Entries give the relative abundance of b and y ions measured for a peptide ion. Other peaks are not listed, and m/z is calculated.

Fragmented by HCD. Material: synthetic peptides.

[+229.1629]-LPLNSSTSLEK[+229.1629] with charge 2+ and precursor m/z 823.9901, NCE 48
343.254  999 <b1>
376.276  569 <y1>
440.307  140 <b2>
505.318  270 <y2>
553.391  100 <b3>
618.402  140 <y3>
667.434  70 <b4>
705.434  140 <y4>
754.466  20 <b5>
806.482  70 <y5>
841.498  30 <b6>
893.514  50 <y6>
980.546  40 <y7>
1094.589  30 <y8>
1304.726  20 <y10>

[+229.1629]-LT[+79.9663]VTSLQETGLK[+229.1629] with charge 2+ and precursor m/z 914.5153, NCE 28
343.254  599 <b1>
376.276  999 <y1>
489.360  160 <y2>
524.268  669 <b2>
546.381  370 <y3>
623.337  320 <b3>
647.429  480 <y4>
724.384  100 <b4>
776.472  290 <y5>
811.416  80 <b5>
904.530  370 <y6>
924.500  70 <b6>
1017.614  200 <y7>
1052.559  100 <b7>
1104.646  450 <y8>
1181.602  80 <b8>
1205.694  749 <y9>
1304.762  919 <y10>

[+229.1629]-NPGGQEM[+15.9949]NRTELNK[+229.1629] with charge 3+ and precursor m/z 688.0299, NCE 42
344.213  999 <b1>
376.276  190 <y1>
441.266  30 <b2>
490.319  210 <y2>
495.301  20 <y6++>
498.287  90 <b3>
552.322  90 <y7++>
555.309  80 <b4>
603.403  170 <y3>
683.367  140 <b5>
732.445  120 <y4>
811.412  20 <y12++>
812.410  140 <b6>
833.493  90 <y5>
859.938  20 <y13++>
1686.807  10 <b13>

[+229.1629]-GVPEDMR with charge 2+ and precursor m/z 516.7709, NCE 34
175.119  140 <y1>
287.192  50 <b1>
306.159  999 <y2>
386.260  220 <b2>
421.186  40 <y3>
612.355  50 <b4>
647.282  30 <y5>
727.382  689 <b5>
858.423  40 <b6>

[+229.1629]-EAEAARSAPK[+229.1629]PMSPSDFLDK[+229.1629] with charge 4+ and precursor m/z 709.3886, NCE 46
359.213  260 <b1>
376.276  999 <y1>
429.238  120 <b6++>
430.250  170 <b2>
472.754  40 <b7++>
490.621  50 <b10+++>
491.303  500 <y2>
508.272  40 <b8++>
522.972  20 <b11+++>
556.799  30 <b9++>
559.292  390 <b3>
566.652  30 <b12+++>
595.662  20 <b13+++>
604.387  240 <y3>
630.330  320 <b4>
657.024  10 <b15+++>
695.366  180 <b16+++>
701.367  160 <b5>
735.427  60 <b10++>
751.455  240 <y4>
783.954  20 <b11++>
802.435  10 <y18+++>
820.426  20 <b19+++>
849.474  40 <b12++>
857.468  30 <b6>
866.482  70 <y5>
892.990  20 <b13++>
944.500  20 <b7>
953.514  80 <y6>
1015.537  30 <b8>
1042.546  60 <b16++>
1050.567  70 <y7>
1112.590  40 <b9>
1137.599  30 <y8>
1365.692  30 <y10>

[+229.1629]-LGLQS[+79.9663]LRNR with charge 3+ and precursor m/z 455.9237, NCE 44
175.119  310 <y1>
223.135  10 <y3++>
279.677  90 <y4++>
289.162  150 <y2>
343.254  290 <b1>
400.276  999 <b2>
513.360  240 <b3>
641.418  40 <b4>

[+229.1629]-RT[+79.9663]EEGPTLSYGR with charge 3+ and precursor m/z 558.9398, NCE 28
175.119  70 <y1>
193.639  40 <b1++>
284.146  739 <b2++>
348.668  200 <b3++>
395.204  80 <y3>
397.214  150 <y7++>
413.189  999 <b4++>
425.725  30 <y8++>
441.700  649 <b5++>
482.236  230 <y4>
490.226  50 <b6++>
540.750  80 <b7++>
595.320  140 <y5>
597.292  50 <b8++>
640.808  50 <b9++>
696.367  110 <y6>
750.850  80 <b11++>
793.420  310 <y7>
850.442  509 <y8>
979.484  90 <y9>
1108.527  260 <y10>

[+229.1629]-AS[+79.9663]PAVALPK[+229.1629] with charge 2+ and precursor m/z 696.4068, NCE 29
301.207  150 <b1>
376.276  70 <y1>
468.206  539 <b2>
473.328  999 <y2>
586.413  160 <y3>
636.296  60 <b4>
657.450  320 <y4>
735.364  170 <b5>
756.518  90 <y5>
806.401  70 <b6>
827.555  20 <y6>
919.485  140 <b7>
924.608  699 <y7>

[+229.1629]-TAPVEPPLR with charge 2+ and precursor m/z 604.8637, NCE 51
175.119  799 <y1>
288.203  60 <y2>
331.218  669 <b1>
385.256  150 <y3>
402.255  999 <b2>
482.309  879 <y4>
499.308  140 <b3>
598.376  310 <b4>
611.351  20 <y5>
710.420  10 <y6>
727.419  220 <b5>
807.472  40 <y7>
878.509  10 <y8>

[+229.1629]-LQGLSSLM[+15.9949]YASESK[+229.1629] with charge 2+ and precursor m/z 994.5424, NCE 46
343.254  999 <b1>
376.276  709 <y1>
463.308  370 <y2>
471.313  739 <b2>
528.334  769 <b3>
592.350  210 <y3>
641.418  350 <b4>
679.382  130 <y4>
728.450  310 <b5>
750.419  100 <y5>
815.482  230 <b6>
913.483  60 <y6>
928.567  80 <b7>

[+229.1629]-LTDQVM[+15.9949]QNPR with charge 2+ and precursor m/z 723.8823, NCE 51
175.119  260 <y1>
272.172  400 <y2>
343.254  340 <b1>
386.215  70 <y3>
444.302  140 <b2>
514.273  80 <y4>
559.329  999 <b3>
687.387  490 <b4>
786.456  110 <b5>